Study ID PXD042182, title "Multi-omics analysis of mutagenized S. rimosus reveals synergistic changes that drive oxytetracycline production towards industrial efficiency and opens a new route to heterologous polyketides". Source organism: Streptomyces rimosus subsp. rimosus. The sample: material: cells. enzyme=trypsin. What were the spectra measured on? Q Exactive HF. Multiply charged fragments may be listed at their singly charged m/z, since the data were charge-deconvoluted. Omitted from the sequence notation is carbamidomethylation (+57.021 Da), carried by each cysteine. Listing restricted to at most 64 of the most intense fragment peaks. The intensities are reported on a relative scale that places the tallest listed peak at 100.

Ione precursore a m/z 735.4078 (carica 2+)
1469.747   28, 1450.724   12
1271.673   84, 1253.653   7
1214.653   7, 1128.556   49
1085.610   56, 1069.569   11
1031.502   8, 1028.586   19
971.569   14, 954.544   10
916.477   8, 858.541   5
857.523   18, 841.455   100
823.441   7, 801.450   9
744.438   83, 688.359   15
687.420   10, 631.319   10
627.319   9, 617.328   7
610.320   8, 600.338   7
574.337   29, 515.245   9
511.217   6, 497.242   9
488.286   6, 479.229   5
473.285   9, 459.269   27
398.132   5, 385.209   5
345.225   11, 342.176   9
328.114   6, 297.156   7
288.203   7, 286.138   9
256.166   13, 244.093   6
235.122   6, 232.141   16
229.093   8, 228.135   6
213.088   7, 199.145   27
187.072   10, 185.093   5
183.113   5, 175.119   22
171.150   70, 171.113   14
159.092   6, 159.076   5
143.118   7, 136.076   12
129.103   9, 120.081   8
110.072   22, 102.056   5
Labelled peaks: 175.12 y_1, 232.14 y_2, 345.23 y_3, 473.29 y_4, 574.34 y_5, 687.42 y_6, 744.44 y_7, 857.52 y_8, 971.57 y_9, 1028.59 y_10, 1085.61 y_11, 1214.65 y_12, 1271.67 y_13, 199.15 b_2, 256.17 b_3, 385.21 b_4, 954.54 y_9-NH3, 1253.65 y_13-H2O, 171.15 a_2, 143.12 internal-LG-CO, 159.08 internal-GE-CO, 171.11 internal-LG, 187.07 internal-GE, 228.14 internal-NL, 229.09 internal-GGN, 244.09 internal-GEG, 286.14 internal-VGE, 342.18 internal-GGNL, 102.06 immonium E
Interpretation: VVGEGGNLGLTQLGR
Est. probability: 0.99
Mods: none
Calculated monoisotopic mass: 1468.7998 Da
Error: +0.9 ppm
Explained intensity: 56%
Backbone bonds with an ion: 13 of 14
From protein: NAD-specific glutamate dehydrogenase (gdhB2, A0ABY3Z564)
Location: 1179-1193